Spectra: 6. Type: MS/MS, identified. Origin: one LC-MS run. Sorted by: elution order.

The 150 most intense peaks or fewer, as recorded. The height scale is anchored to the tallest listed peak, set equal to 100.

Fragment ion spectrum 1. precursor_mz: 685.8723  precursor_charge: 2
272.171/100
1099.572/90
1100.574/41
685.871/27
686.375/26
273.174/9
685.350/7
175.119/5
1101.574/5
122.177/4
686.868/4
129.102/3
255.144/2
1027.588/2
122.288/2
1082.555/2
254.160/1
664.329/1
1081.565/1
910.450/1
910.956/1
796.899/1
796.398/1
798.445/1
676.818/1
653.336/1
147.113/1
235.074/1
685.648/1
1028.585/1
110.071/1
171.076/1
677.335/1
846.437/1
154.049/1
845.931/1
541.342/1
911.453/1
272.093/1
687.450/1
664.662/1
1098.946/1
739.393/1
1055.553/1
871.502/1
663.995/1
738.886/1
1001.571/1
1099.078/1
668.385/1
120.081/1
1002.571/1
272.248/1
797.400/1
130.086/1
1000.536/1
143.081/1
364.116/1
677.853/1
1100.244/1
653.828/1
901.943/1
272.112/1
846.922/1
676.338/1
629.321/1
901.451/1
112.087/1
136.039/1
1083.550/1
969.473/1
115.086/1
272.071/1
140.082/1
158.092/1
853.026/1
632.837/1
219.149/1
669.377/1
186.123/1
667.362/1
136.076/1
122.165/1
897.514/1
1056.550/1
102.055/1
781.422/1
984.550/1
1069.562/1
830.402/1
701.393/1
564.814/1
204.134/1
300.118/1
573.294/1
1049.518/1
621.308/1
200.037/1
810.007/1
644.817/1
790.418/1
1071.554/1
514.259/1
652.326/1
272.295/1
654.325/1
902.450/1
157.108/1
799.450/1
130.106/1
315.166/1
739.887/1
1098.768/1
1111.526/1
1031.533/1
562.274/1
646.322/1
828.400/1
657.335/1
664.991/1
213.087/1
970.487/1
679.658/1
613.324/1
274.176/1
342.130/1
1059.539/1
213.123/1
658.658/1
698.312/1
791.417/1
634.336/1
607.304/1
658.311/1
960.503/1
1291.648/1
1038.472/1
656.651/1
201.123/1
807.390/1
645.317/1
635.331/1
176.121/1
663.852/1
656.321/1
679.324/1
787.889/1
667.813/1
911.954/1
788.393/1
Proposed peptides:
  GTIIRQEVSDPR, 90%
Elemental formula: C57H99N19O20; Precursor error: -1.0 ppm; Bonds covered: 6 of 11; Measured neutral mass: 1369.730 Da; Order not shown by the fragments: G1-R5, Q6-E7
Explained peaks: imm(E) 102.06; imm(R-NH3) 112.09; y1-H2O 157.11; y1-NH3 158.09; y1 175.12; y1 iso1 176.12; internal DP 213.09; y2-H2O 254.16; y2-NH3 255.14; y2 272.17; y2 iso1 273.17; y2 iso2 274.18; internal SDP 300.12; b5 541.34; y5 573.29; p^2 685.87; p^2 iso1 686.38; b7-NH3 781.42; b7 798.45; b7 iso1 799.45; y7 830.40; b8 897.51; y8-NH3 969.47; b9 984.55; b10-H2O 1081.57; b10-NH3 1082.56; b10-NH3 iso1 1083.55; b10 1099.57; b10 iso1 1100.57; b10 iso2 1101.57
Probable co-eluting peptide: SM[+15.9949]EVDGKEIEIDRSNSTK (3+, m/z 685.33): y1 147.11; b2 235.07; b3 364.12; y7 807.39; y9 1049.52; y11 1291.65

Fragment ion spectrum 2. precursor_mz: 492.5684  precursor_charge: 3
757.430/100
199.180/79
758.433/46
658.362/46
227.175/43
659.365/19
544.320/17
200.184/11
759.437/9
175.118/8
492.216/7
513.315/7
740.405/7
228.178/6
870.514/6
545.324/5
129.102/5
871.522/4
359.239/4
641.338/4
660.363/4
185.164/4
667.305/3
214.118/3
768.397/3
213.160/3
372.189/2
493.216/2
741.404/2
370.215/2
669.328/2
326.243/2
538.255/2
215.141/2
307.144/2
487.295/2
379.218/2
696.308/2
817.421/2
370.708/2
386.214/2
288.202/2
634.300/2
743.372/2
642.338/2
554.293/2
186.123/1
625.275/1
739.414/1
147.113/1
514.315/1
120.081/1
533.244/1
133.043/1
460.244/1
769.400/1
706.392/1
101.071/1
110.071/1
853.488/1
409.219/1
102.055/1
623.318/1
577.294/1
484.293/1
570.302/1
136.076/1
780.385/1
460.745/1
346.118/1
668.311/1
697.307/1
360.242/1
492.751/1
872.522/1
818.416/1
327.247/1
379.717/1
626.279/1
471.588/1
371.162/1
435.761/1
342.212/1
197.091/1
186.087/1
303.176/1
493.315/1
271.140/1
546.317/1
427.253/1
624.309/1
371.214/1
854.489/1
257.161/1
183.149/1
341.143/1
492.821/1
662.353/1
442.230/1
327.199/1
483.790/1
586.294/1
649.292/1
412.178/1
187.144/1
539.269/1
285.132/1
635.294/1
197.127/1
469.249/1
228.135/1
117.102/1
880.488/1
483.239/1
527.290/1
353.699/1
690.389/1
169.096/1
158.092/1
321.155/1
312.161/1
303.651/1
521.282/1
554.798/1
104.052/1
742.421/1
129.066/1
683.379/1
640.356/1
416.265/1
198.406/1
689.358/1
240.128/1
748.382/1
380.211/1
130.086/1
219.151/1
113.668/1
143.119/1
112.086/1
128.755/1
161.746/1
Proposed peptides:
  FHPNEAIEEAYR, 90%
Elemental formula: C66H94N18O21; Precursor error: -0.5 ppm; Bonds covered: 7 of 11; Measured neutral mass: 1474.683 Da; Order not shown by the fragments: F1-H2, P3-E5, A10-Y11
Explained peaks: imm(E) 102.06; imm(H) 110.07; imm(R-NH3) 112.09; imm(F) 120.08; imm(Y) 136.08; y1-NH3 158.09; y1 175.12; b2 285.13; y2-NH3 321.16; y3 409.22; y4 538.26; b5 625.28; b5 iso1 626.28; y5-H2O 649.29; y5 667.31; a6 668.31; b6 696.31; b6 iso1 697.31; y6 780.39
Probable co-eluting peptide: LIVNGQAIR (2+, m/z 492.30): b2 227.18; y2 288.20; b3 326.24; y3 359.24; y4 487.30; y5 544.32; y6 658.36; y7 757.43; y8 870.51

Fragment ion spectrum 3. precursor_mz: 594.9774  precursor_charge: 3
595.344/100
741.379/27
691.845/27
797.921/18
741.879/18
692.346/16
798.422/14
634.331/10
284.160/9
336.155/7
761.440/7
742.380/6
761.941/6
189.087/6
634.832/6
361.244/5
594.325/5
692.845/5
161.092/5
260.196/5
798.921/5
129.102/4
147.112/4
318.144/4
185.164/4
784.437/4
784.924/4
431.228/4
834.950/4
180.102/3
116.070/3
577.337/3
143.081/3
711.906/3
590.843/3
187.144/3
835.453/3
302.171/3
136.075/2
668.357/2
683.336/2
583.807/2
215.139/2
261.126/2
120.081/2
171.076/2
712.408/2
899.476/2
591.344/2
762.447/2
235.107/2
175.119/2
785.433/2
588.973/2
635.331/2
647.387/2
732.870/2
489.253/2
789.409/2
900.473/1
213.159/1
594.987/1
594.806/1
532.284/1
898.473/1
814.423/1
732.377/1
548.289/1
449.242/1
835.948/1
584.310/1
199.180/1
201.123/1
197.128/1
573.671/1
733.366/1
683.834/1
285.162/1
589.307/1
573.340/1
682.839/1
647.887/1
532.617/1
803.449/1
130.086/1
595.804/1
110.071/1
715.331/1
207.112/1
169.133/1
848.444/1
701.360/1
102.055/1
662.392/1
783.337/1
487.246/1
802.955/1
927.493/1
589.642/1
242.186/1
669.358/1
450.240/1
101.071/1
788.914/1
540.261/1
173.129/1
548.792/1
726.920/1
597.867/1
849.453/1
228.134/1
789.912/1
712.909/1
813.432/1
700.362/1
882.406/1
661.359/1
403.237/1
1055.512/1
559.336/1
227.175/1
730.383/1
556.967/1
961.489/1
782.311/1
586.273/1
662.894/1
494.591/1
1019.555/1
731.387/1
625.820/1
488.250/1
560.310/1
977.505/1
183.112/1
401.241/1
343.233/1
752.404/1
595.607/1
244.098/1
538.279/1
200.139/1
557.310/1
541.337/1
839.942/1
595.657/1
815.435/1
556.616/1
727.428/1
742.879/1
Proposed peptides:
  STLVDTAGRVDKFMSR, 99%
Elemental formula: C75H127N23O25S; Precursor error: +0.5 ppm; Bonds covered: 10 of 15; Measured neutral mass: 1781.910 Da; Order not shown by the fragments: G8-D11, F13-S15
Explained peaks: imm(F) 120.08; a2 161.09; b2-H2O 171.08; y1 175.12; internal LV-CO 185.16; internal TL-CO 187.14; b2 189.09; internal TL-H2O 197.13; internal LV 213.16; internal TL 215.14; b3-H2O 284.16; b3-H2O iso1 285.16; b3 302.17; b4 401.24; y13^3 494.59; y14^3 532.28; y14^3 iso1 532.62; y4 540.26; y9^2 548.29; y9^2 iso1 548.79; y10^2 583.81; y10^2 iso1 584.31; p-H2O^3 588.97; p-H2O^3 iso1 589.31; p-H2O^3 iso2 589.64; y11-NH3^2 625.82; y11^2 634.33; y11^2 iso1 634.83; y11^2 iso2 635.33; y5 668.36; y5 iso1 669.36; y12-H2O^2 682.84; y12-NH3^2 683.34; y12-NH3^2 iso1 683.83; y12^2 691.85; y12^2 iso1 692.35; y12^2 iso2 692.85; y13-H2O^2 732.38; y13-NH3^2 732.87; y13-NH3^2 iso1 733.37; y13^2 741.38; y13^2 iso1 741.88; y13^2 iso2 742.38; y13^2 iso3 742.88; y14-H2O^2 788.91; y14-NH3^2 789.41; y14-NH3^2 iso1 789.91; y14^2 797.92; y14^2 iso1 798.42; y14^2 iso2 798.92; y15^2 848.44

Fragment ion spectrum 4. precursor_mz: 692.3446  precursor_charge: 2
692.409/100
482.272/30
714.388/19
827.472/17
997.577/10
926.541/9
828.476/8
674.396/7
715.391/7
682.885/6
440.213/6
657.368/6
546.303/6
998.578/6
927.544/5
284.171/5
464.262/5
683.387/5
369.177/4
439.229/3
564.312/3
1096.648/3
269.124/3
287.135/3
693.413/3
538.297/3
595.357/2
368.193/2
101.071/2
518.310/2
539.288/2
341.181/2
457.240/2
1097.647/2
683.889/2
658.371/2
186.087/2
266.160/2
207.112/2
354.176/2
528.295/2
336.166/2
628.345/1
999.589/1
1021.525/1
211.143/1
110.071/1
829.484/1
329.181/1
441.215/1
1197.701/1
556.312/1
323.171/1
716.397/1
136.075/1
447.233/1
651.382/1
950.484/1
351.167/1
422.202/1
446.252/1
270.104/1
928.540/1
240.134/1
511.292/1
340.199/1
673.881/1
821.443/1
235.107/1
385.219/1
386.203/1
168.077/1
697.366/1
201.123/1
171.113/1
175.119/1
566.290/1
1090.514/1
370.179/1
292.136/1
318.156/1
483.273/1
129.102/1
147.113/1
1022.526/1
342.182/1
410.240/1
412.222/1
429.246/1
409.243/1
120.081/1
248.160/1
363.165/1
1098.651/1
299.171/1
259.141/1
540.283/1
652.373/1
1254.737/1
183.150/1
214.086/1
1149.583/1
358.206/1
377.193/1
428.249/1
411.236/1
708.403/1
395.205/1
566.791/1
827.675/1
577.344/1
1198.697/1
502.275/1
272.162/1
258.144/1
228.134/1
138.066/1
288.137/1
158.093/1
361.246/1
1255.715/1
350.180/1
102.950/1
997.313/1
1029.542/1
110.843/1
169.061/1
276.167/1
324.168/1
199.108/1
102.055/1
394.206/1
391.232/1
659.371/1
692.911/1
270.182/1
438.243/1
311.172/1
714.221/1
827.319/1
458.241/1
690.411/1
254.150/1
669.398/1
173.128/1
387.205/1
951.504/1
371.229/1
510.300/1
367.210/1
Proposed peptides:
  AYQAEMESIITK, 90%
Elemental formula: C60H98N14O21S; Precursor error: -0.4 ppm; Bonds covered: 7 of 11; Protein match: Helix-turn-helix domain-containing protein (DWX27_18510, A0A412P3X9); Measured neutral mass: 1382.675 Da; Order not shown by the fragments: A1-Y2, M6-I9
Explained peaks: imm(Q) 101.07; imm(E) 102.06; y1-H2O 129.10; imm(Y) 136.08; y1 147.11; a2 207.11; b2 235.11; y2 248.16; y3 361.25; b3 363.17; y10-H2O^2 566.29; y10-H2O^2 iso1 566.79; y7 821.44; y8 950.48; y9 1021.53; y9 iso1 1022.53; y10 1149.58
Probable co-eluting peptide: QGTVAVIGPLGNTR (2+, m/z 691.89): y1 175.12; b2 186.09; y2 276.17; b3 287.14; b4 386.20; y4 447.23; b5 457.24; b6 556.31; y6 657.37; y7 714.39; y8 827.47; y9 926.54; y10 997.58; y11 1096.65; y12 1197.70

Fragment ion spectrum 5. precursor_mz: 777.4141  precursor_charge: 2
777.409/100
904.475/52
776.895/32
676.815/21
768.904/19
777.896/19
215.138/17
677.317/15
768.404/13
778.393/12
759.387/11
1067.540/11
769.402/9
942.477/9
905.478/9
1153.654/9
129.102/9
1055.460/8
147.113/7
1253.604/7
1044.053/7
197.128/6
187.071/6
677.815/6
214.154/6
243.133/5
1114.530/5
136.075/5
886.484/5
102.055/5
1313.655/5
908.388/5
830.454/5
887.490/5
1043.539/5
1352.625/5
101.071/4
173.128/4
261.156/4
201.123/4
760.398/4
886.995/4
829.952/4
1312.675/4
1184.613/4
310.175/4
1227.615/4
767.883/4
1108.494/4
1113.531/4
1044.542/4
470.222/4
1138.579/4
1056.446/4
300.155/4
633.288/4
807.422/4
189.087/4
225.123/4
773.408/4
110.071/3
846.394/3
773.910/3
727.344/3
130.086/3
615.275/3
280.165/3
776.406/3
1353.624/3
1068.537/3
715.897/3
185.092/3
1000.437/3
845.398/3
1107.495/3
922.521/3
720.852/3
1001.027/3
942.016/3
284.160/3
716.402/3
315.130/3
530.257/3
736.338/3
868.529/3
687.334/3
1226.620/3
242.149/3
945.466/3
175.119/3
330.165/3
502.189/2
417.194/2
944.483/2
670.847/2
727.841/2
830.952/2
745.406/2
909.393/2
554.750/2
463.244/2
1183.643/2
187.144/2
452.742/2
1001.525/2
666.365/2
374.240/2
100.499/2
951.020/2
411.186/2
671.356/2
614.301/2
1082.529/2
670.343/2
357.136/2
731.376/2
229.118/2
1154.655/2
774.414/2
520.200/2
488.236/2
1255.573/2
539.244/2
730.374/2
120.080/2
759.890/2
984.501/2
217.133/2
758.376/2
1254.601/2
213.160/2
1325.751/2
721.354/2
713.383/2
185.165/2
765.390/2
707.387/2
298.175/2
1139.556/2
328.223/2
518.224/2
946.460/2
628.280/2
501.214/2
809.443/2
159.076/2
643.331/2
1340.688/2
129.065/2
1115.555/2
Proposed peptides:
  QIENFLEKEIYK, 90%
Elemental formula: C72H112N16O22; Precursor error: -0.0 ppm; Bonds covered: 7 of 11; Measured neutral mass: 1552.814 Da; Order not shown by the fragments: N4-F5, E7-I10
Explained peaks: a1 101.07; imm(E) 102.06; imm(F) 120.08; y1-H2O 129.10; y1-NH3 130.09; imm(Y) 136.08; y1 147.11; a2 214.15; b2-NH3 225.12; b2 242.15; y2 310.18; b5-NH3 615.28; y11^2 713.38; p-H2O^2 768.40; p-NH3^2 768.90; p-NH3^2 iso1 769.40; p^2 777.41; y6 809.44; y7 922.52; b9-NH3 1114.53; y9 1183.64; b10-NH3 1227.62; y10 1312.68
Probable co-eluting peptide: TSIDAYPPYSIEAK (2+, m/z 777.89): b2 189.09; b4 417.19; b5 488.24; y7 807.42; b8 845.40; y8 904.48; y9 1067.54; y10 1138.58; y11 1253.60

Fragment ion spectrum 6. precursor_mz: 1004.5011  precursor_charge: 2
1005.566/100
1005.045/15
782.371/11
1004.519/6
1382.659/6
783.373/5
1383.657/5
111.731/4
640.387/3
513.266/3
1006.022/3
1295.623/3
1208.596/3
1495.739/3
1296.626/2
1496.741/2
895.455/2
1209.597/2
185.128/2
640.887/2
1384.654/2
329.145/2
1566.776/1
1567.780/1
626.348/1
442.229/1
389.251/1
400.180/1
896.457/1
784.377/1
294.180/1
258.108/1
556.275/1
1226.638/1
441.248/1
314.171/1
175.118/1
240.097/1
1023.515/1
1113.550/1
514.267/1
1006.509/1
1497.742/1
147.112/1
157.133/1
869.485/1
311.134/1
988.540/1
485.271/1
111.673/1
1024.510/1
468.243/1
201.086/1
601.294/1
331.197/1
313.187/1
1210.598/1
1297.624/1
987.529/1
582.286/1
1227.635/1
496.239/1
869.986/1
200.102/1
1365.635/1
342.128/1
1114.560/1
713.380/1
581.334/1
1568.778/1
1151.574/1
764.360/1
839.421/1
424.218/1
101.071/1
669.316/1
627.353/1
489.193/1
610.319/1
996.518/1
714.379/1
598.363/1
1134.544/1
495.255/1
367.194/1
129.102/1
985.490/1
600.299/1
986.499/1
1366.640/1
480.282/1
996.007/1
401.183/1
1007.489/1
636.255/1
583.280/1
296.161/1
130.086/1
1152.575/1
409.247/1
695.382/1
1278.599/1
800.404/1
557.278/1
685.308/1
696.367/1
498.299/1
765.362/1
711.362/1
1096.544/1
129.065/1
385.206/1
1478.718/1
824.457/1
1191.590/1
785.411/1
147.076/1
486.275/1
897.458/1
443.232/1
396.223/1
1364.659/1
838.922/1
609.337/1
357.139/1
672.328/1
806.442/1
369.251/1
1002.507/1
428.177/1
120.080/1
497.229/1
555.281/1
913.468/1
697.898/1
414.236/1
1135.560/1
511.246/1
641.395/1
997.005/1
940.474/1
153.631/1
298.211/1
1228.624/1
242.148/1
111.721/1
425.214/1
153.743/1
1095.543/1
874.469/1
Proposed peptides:
  LAEQALSSGQQLPEDFFK, 99%
Elemental formula: C90H138N22O30; Precursor error: -3.6 ppm; Bonds covered: 15 of 17; Measured neutral mass: 2006.988 Da; Order not shown by the fragments: L1-A2, P13-E14
Explained peaks: imm(Q) 101.07; imm(F) 120.08; y1-H2O 129.10; y1-NH3 130.09; y1 147.11; a2 157.13; b2 185.13; internal QA 200.10; internal AE 201.09; internal EQ-H2O 240.10; internal QL 242.15; internal EQ 258.11; y2 294.18; b3-H2O 296.16; internal AEQ-H2O 311.13; internal QAL 313.19; b3 314.17; internal AEQ 329.15; internal PED 342.13; internal AEQA 400.18; internal AEQA iso1 401.18; a4 414.24; b4-H2O 424.22; y3 441.25; b4 442.23; b4 iso1 443.23; internal QLPE 468.24; a5 485.27; a5 iso1 486.28; internal PEDF 489.19; b5-H2O 495.26; b5-NH3 496.24; b5 513.27; b5 iso1 514.27; y4 556.28; y4 iso1 557.28; b6 626.35; b6 iso1 627.35; b7 713.38; b7 iso1 714.38; y6-H2O 764.36; y6-H2O iso1 765.36; y6 782.37; y6 iso1 783.37; y6 iso2 784.38; y15-H2O^2 838.92; b9-H2O 839.42; y7 895.46; y7 iso1 896.46; y7 iso2 897.46; b10 985.49; b10 iso1 986.50; y8 1023.52; y8 iso1 1024.51; b11-H2O 1095.54; b11 1113.55; b11 iso1 1114.56; y9-NH3 1134.54; y9 1151.57; y9 iso1 1152.58; y10 1208.60; y10 iso1 1209.60; y10 iso2 1210.60; b12 1226.64; b12 iso1 1227.64; y11-NH3 1278.60; y11 1295.62; y11 iso1 1296.63; y11 iso2 1297.62; y12-NH3 1365.64; y12-NH3 iso1 1366.64; y12 1382.66; y12 iso1 1383.66; y12 iso2 1384.65; y13-NH3 1478.72; y13 1495.74; y13 iso1 1496.74; y13 iso2 1497.74; y14 1566.78; y14 iso1 1567.78; y14 iso2 1568.78

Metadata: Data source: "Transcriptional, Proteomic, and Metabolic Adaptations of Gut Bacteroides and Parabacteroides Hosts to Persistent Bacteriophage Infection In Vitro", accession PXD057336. Enzyme used for proteolysis: trypsin. The peptide ions were fragmented by HCD; the mass spectrometer was Orbitrap Exploris 480.